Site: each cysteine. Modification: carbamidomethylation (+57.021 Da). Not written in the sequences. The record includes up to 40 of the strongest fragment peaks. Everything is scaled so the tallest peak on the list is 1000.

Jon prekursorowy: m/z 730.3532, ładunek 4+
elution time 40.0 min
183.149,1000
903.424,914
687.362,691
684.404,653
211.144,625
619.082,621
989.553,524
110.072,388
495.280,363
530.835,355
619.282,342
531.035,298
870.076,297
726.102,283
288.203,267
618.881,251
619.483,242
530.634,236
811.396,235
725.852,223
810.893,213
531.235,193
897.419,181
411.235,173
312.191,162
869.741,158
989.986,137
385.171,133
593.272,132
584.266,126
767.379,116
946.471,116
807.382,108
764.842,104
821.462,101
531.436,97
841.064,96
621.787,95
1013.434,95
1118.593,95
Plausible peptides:
- PLTSTSESHSGTLSCPSAEPAHPLGELR (high)
Modified residues: only the fixed ones | Elemental formula: C122H196N36O45S | Calculated mass: 2917.3876 Da | Precursor mass error: -1.3 ppm | Taxon: Homo sapiens | Residues the ladder does not order: P1-L2, S4-H9, G11-T12, P16-A18, P20-A21, P23-E26, L27-R28
Peaks accounted for:
110.072: imm H
183.149: a2
211.144: b2
288.203: y2
312.191: b3
385.171: PSAE internal
411.235: y7++
495.280: y9++
584.266: b12-H2O++
593.272: b12++
684.404: y6
687.362: y13++
725.852: p-H2O++++
726.102: p-NH3++++
767.379: y14++
810.893: y15++
811.396: y15++ 13C
821.462: y7
869.741: y25+++
870.076: y25+++ 13C
903.424: y26+++
946.471: y18++
989.553: y9
989.986: y19++
1118.593: y10

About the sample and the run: The sample originates from Homo sapiens. Sample details: strain: U2OS; material: cells; extract: SUMO-modified peptides enriched; method: Q Exactive HF, fractionated; fraction: fraction 4. The digesting enzyme was trypsin. The experiment used HCD for fragmentation.